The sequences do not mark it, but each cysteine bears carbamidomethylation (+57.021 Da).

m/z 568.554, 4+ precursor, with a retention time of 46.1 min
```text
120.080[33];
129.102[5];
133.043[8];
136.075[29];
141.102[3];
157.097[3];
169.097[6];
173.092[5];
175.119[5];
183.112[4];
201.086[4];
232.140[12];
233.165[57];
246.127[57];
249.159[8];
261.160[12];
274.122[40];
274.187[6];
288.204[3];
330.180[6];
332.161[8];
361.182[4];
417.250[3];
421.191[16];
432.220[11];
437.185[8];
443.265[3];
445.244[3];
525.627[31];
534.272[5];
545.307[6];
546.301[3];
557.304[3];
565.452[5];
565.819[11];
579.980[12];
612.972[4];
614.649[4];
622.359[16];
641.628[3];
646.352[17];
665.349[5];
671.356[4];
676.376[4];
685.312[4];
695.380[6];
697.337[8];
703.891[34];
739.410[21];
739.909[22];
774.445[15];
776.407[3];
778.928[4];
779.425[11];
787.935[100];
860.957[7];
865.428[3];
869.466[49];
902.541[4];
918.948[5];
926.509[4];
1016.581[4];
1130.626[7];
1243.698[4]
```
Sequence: FICIYPAYLNNKKTIAEGR
Assignment confidence: 0.99
Chemical formula: C104H163N27O28S; Theoretical neutral mass: 2270.1882 Da; Intensity explained: 89%; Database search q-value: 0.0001
Labelled peaks: 120.080 -> imm F, 133.043 -> imm C(cam), 136.075 -> imm Y, 141.102 -> int(PA-CO), 169.097 -> int(PA), 173.092 -> int(AE-CO), 175.119 -> y1, 201.086 -> int(AE), 232.140 -> y2, 233.165 -> a2, 246.127 -> int(IC-CO), 261.160 -> b2, 274.122 -> int(IC), 332.161 -> int(YPA), 361.182 -> y3, 421.191 -> b3, 432.220 -> y4, 437.185 -> int(CIY), 443.265 -> y8-NH3++, 445.244 -> int(IYPA), 525.627 -> y14+++, 534.272 -> b4, 545.307 -> y5, 557.304 -> y10-NH3++, 565.819 -> y10++, 579.980 -> y15+++, 622.359 -> y11++, 646.352 -> y6, 695.380 -> y12-NH3++, 697.337 -> b5, 703.891 -> y12++, 739.410 -> y13++, 739.909 -> y13++ iso1, 774.445 -> y7, 778.928 -> y14-H2O++, 779.425 -> y14-NH3++, 787.935 -> y14++, 860.957 -> y15-NH3++, 865.428 -> b7, 869.466 -> y15++, 902.541 -> y8, 1016.581 -> y9, 1130.626 -> y10

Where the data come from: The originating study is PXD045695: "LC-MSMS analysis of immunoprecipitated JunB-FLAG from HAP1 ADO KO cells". Source species: Homo sapiens. The study asks whether N-terminal cysteine proteins are acetylated by NatA or oxidised by the oxygen-sensing enzyme ADO. Here, FLAG-tagged JunB was immunoprecipitated from ADO knockout HAP1 cells treated with control siRNA or siRNA against NAA10 or NAA20, with two biological replicates each. The JunB N-terminal acetylation status was then determined by LC-MS/MS. Recorded for this sample: strain: HAP1; material: cells; genotype: ADO knockout, transfected with JUNB-FLAG plasmid; health: chronic myelogenous leukemia derived cell line; treatment: non-targeting control siRNA; dose: 25 nM siRNA; medium: IMDM; extract: JUNB-FLAG immunoprecipitation (Flag-Trap), Arg-C digest. Spectra were acquired by HCD fragmentation; the instrument was Orbitrap Eclipse.